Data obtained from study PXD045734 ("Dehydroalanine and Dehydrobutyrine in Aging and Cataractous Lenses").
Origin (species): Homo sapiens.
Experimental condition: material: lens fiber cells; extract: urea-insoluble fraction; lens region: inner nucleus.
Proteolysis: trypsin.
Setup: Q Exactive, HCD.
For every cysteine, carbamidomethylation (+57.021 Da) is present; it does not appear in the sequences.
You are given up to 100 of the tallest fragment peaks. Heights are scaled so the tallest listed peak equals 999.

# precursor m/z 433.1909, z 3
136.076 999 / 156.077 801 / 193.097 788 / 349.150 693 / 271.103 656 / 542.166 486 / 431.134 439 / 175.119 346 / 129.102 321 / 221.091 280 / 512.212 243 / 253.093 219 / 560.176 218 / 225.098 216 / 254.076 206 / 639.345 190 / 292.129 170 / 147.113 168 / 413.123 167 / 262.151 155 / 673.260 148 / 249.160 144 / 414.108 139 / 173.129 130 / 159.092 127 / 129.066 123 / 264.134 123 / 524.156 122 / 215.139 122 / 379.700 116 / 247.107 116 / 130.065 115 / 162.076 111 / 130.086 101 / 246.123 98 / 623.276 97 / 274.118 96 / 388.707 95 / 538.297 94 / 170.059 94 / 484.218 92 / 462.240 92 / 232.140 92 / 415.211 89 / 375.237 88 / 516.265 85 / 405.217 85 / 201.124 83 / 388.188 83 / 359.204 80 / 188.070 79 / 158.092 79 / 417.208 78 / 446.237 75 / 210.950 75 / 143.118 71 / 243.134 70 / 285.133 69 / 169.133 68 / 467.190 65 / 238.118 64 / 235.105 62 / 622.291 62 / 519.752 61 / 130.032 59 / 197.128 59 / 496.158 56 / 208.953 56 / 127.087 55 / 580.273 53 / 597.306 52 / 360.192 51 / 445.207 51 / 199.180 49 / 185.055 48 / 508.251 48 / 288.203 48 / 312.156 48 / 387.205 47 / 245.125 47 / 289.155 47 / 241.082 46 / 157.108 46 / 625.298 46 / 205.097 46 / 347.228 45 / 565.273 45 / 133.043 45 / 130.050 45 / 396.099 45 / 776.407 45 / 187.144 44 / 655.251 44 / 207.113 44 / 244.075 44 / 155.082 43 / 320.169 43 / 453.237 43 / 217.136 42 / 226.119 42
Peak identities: 156.08 y1 +H, 271.10 y2 +D, 431.13 y3 +C, 560.18 y4 +E, 673.26 y5 +L, 221.09 b2 +GY, 349.15 b3 +Q, 512.21 b4 +Y, 625.30 b5 +I, 253.09 y2-H2O, 413.12 y3-H2O, 542.17 y4-H2O, 655.25 y5-H2O, 193.10 a2, 484.22 a4, 597.31 a5, 215.14 int. LE-CO, 243.13 int. LE, 264.13 int. YQ-CO, 292.13 int. YQ, 133.04 Imm-C(cam), 136.08 Imm-Y
Match: GYQYILECDH
Estimated confidence: very high
Modified residues: only the fixed ones
Molecular formula: C57H80N14O19S
Calculated monoisotopic mass: 1296.5445 Da
Error: +4.9 ppm
Share of listed intensity explained: 51%
Cleavages seen: 8 of 9
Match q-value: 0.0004
Source protein: Beta-crystallin A3 (CRYBA1, P05813)
Organism: Homo sapiens